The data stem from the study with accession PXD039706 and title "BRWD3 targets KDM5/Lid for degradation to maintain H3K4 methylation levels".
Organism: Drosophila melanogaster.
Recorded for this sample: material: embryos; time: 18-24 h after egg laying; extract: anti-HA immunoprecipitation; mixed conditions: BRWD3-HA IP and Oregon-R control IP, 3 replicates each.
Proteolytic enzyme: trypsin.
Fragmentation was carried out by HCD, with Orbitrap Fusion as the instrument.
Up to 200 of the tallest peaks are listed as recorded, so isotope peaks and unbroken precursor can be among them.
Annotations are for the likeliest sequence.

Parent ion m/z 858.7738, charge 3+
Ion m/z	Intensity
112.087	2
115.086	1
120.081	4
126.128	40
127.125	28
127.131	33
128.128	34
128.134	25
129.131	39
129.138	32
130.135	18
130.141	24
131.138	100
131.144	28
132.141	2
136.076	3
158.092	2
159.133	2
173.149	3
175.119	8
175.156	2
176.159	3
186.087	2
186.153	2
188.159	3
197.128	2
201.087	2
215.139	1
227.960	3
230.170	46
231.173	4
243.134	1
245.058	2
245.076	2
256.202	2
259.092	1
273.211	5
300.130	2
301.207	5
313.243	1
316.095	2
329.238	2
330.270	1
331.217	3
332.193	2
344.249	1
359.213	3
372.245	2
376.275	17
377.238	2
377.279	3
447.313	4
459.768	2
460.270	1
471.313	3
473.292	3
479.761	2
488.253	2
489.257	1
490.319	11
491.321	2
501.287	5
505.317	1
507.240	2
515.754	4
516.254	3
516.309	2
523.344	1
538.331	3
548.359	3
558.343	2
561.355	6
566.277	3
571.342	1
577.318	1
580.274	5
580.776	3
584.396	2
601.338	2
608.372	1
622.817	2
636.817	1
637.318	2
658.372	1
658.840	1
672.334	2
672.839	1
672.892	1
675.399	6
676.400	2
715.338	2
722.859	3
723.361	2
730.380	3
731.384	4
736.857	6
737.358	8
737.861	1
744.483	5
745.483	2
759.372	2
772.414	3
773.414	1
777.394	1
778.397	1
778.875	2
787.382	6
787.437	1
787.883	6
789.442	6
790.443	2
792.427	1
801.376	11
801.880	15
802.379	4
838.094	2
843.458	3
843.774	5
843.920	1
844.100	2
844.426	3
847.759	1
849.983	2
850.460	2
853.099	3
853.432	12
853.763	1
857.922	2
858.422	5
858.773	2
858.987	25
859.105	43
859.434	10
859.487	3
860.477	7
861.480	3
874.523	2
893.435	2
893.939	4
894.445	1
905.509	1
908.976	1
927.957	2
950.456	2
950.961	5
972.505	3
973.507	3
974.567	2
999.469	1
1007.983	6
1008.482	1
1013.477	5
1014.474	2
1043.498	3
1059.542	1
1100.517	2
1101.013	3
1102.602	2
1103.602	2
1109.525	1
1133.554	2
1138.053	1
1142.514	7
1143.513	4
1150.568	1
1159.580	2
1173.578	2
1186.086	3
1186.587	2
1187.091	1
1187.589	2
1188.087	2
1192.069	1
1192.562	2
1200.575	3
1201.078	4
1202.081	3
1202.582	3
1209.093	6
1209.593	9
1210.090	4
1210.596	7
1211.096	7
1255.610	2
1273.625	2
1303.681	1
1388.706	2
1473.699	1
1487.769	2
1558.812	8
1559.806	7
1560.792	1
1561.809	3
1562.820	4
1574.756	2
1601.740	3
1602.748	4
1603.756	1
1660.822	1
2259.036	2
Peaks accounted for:
112.09	imm R-NH3
126.13	tag reporter
127.13	tag reporter
127.13	tag reporter
128.13	tag reporter
128.13	tag reporter
129.13	tag reporter
129.14	tag reporter
130.14	tag reporter
130.14	tag reporter
131.14	tag reporter
131.14	tag reporter
132.14	tag reporter isotope
230.17	tag ion
231.17	tag ion isotope
273.21	a1
300.13	int(ANN)
301.21	b1
344.25	a2
372.25	b2
376.28	y1
377.28	y1 isotope
473.29	a3
490.32	y2
491.32	y2 isotope
501.29	b3
507.24	b7-NH3^2+
515.75	b7^2+
516.25	b7^2+ isotope
561.36	y3
580.27	b8^2+
580.78	b8^2+ isotope
636.82	b9^2+
637.32	b9^2+ isotope
658.37	y4-NH3
672.33	b10^2+
672.84	b10^2+ isotope
675.40	y4
676.40	y4 isotope
736.86	b11^2+
737.36	b11^2+ isotope
737.86	b11^2+ 2nd isotope
759.37	b5
772.41	y5-NH3
773.41	y5-NH3 isotope
789.44	y5
790.44	y5 isotope
801.38	b12^2+
801.88	b12^2+ isotope
802.38	b12^2+ 2nd isotope
843.46	y6-NH3
853.10	precursor-NH3^3+
858.77	precursor^3+
860.48	y6
861.48	y6 isotope
893.44	b14^2+
950.46	b15^2+
950.96	b15^2+ isotope
1013.48	b7-NH3
1014.47	b7-NH3 isotope
1102.60	y8
1103.60	y8 isotope
1142.51	b8-NH3
1143.51	b8-NH3 isotope
1255.61	b9-NH3
1601.74	b12
1602.75	b12 isotope
1603.76	b12 2nd isotope
Best match: [+229.1629]-AAET[+27.9949]ERDELAEEIANNANK[+229.1629] (85%); none of these (15%)
Mods: a TMT 6/10/11-plex tag on the N-terminus, formylation on T4 and a TMT 6/10/11-plex tag on K19 | Chemical formula: C101[13C]8H178N28[15N]2O41 | Monoisotopic mass: 2573.2975 Da | Precursor error: +0.8 ppm | Share of listed intensity explained: 62% | Bond coverage: 16 of 18 | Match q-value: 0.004 | Precursor neutral mass: 2573.300 Da | Residues the ladder does not order: T4-E5, R6-D7